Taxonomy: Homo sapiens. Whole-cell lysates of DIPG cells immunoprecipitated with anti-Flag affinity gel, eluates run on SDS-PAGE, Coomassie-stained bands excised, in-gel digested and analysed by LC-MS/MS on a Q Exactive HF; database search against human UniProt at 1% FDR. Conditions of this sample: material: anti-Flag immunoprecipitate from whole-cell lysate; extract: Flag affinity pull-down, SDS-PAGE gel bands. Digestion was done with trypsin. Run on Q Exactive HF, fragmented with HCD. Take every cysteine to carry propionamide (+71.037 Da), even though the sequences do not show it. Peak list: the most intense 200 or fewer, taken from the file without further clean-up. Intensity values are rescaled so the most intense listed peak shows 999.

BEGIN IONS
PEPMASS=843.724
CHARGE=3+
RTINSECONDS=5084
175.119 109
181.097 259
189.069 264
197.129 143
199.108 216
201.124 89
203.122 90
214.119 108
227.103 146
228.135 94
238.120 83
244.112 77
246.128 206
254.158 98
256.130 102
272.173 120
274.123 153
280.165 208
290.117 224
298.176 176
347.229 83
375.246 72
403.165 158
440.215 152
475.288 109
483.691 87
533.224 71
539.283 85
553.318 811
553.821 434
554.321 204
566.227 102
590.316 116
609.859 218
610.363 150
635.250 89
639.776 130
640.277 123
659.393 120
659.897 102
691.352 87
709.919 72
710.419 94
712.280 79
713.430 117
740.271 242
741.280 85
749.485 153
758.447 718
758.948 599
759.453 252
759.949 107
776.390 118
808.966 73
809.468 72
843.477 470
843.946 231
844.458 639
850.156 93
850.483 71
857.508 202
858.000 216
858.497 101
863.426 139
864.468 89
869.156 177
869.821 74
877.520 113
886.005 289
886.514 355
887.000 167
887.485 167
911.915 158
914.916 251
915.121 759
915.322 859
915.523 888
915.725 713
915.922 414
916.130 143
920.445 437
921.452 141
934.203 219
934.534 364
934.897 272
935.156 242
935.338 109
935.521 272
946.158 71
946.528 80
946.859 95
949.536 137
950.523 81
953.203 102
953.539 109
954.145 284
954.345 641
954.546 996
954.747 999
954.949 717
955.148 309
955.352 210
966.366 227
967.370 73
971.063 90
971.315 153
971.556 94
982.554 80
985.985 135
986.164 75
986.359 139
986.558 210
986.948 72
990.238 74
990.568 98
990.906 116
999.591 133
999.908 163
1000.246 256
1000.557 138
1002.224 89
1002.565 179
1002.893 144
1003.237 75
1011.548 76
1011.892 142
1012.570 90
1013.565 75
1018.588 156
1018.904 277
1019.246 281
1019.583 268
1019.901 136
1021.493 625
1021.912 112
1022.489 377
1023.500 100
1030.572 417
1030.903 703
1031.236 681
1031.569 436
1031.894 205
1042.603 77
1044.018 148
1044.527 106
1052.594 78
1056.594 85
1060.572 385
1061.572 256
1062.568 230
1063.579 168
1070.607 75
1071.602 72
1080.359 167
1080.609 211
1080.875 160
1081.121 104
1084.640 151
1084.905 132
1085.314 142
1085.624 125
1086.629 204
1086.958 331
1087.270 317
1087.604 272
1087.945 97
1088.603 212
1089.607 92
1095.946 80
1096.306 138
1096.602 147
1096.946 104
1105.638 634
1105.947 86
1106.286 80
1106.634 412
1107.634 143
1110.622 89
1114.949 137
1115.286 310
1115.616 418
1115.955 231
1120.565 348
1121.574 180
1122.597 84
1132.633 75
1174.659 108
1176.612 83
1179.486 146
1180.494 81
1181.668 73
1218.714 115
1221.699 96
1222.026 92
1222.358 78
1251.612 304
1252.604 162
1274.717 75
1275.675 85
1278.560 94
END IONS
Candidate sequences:
1. CVEYCPEVNVMVTGSWDQTVK	0.90
PTMs: only the fixed ones
Chemical formula: C109H169N27O36S3
Theoretical neutral mass: 2528.1386 Da
From protein: Mitotic checkpoint protein BUB3 (BUB3, O43684)
Location: 101-121
Species: Homo sapiens
Peak identities:
ion	m/z
y3	347.229
y4	475.288
y5	590.316
y6	776.390
y7	863.426
y8	920.445
y9	1021.493
y10	1120.565
y11	1251.612
b2	274.123
b3	403.165
b4	566.227
b5	740.271
b7	966.366
b9	1179.486
b10	1278.560
a2	246.128
a5	712.280
b5+i	741.280
y8+i	921.452
b7+i	967.370
y9+i	1022.489
y9+2i	1023.500
y10+i	1121.574
b9+i	1180.494